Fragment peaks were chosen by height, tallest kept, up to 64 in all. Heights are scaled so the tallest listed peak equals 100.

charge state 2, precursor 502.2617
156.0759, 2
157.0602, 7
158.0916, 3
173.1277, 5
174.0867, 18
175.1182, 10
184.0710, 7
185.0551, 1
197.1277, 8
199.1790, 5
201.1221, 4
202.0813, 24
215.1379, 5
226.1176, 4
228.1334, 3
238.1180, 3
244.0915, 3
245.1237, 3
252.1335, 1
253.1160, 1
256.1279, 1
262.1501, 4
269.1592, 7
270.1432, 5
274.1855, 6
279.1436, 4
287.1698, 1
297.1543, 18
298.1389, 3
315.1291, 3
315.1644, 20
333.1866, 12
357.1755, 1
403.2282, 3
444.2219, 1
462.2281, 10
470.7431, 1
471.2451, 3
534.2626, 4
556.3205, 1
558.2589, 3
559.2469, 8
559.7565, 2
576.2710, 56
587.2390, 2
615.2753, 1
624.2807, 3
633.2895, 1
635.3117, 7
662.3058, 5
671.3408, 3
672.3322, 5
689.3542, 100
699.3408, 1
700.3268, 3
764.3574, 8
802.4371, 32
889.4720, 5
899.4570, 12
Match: NSIINEASR
Probability correct: 99%
Molecular formula: C40H70N14O16
Theoretical neutral mass: 1002.5094 Da
Explained peaks:
158.0916 y1-NH3
173.1277 SI-CO internal
174.0867 a2
175.1182 y1
184.0710 b2-H2O
185.0551 b2-NH3
201.1221 SI internal
202.0813 b2
228.1334 IN internal
244.0915 NE internal
245.1237 y2-NH3
262.1501 y2
287.1698 a3
297.1543 b3-H2O
298.1389 b3-NH3
315.1291 NEA internal
315.1644 b3
333.1866 y3
357.1755 INE internal
444.2219 y4-H2O
462.2281 y4
558.2589 y5-H2O
559.2469 y5-NH3
576.2710 y5
672.3322 y6-NH3
689.3542 y6
802.4371 y7
889.4720 y8

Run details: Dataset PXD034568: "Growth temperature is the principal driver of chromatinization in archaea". Protease: trypsin. Tandem mass spectra were obtained on Q Exactive by means of HCD fragmentation.